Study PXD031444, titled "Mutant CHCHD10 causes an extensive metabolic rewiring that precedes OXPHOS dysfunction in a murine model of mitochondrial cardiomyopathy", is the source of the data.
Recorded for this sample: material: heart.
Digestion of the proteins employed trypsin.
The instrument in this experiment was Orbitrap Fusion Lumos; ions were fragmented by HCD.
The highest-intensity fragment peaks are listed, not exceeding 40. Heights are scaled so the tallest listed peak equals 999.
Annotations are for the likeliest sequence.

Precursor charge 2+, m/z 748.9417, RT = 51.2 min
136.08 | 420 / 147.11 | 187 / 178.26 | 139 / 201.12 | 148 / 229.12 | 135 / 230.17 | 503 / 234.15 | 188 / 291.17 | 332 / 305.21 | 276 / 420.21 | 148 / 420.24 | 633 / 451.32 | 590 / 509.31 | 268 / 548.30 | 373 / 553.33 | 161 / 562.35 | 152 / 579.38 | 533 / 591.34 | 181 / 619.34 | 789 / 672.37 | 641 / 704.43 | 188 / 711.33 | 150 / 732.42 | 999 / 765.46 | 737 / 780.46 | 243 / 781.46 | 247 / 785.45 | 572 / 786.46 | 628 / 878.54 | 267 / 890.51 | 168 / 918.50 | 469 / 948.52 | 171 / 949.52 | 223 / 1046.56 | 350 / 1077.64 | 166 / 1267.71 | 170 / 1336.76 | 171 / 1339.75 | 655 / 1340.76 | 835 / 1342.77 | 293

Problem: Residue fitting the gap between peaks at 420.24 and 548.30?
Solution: A gap of 128.06 fits glutamine (Q), residue mass 128.06.

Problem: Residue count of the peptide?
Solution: The peptide is 7 residues long.

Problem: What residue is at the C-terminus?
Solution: The residue is lysine (K).

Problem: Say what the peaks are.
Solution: y1+ 451.32 | y2+ 579.38 | y3+ 765.46 | y4+ 878.54 | y6+ 1077.64 | b1+ 420.24 | b2+ 548.30 | b3+ 619.34 | b4+ 732.42 | b5+ 918.50 | b6+ 1046.56 | y2-NH3+ 562.35 | a3+ 591.34 | a4+ 704.43 | a5+ 890.51 | cleaved tag 305.21

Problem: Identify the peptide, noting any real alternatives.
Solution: [TMTpro]-DQALWQK[TMTpro] (near certain)

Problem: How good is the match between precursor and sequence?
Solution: We calculate m/z 748.9395, so the error is +3.0 ppm.

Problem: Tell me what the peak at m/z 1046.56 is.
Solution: The peak at m/z 1046.56 belongs to b6+, i.e. the first 6 residues (DQALWQ), charge 1+.

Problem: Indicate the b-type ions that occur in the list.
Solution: b1, b2, b3, b4, b5 and b6.

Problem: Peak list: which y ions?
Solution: y1, y2, y3, y4 and y6.